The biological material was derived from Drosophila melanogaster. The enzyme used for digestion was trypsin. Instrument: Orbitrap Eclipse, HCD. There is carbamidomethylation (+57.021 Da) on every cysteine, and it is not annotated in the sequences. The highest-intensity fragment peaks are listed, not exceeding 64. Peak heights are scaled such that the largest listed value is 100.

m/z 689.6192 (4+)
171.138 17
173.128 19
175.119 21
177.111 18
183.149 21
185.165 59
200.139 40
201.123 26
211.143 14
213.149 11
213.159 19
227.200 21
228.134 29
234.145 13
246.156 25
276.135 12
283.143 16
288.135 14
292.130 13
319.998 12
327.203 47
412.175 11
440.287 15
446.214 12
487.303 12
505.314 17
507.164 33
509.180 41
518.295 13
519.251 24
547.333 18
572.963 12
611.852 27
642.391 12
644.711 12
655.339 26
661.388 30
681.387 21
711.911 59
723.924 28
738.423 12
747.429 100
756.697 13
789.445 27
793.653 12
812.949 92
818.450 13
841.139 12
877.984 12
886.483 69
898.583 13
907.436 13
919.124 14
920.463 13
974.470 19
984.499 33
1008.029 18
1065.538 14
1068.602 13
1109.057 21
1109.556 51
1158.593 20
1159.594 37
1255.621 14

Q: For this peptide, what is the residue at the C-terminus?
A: R (arginine).

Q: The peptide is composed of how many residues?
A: It has 24 residues.

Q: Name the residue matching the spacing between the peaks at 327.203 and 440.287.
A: For a gap of 113.084, the match is leucine or isoleucine (L/I), with residue mass 113.084.

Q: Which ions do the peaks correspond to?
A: y13++ (747.429) | y14++ (812.949) | y15++ (886.483) | y12++ (711.911) | a2 (185.165) | y19++ isotope (1109.556) | b3 (327.203) | int IN-CO (200.139) | b9 (984.499) | y11++ (661.388) | int IN (228.134) | y10++ (611.852) | int TV (201.123) | y1 (175.119) | y19++ (1109.057) | y20++ (1158.593) | b2 (213.159) | int TV-CO (173.128) | y17++ (1008.029) | y9++ (547.333) | b4 (440.287) | y18++ (1065.538) | y13-H2O++ (738.423)

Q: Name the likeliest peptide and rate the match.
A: VINIVSDNEFMATVELLGRLTQHR 99%

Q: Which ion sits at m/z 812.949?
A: Identity of m/z 812.949: y14++ - the last 14 residues (MATVELLGRLTQHR), charge 2+.

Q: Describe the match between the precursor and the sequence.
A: That is an error of -0.4 ppm, since the calculated m/z is 689.6194.

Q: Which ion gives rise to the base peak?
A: m/z 747.429 is identified as y13++, representing the last 13 residues (ATVELLGRLTQHR), charge 2+.

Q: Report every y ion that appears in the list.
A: y1, y9, y10, y11, y12, y13, y14, y15, y17, y18, y19 and y20.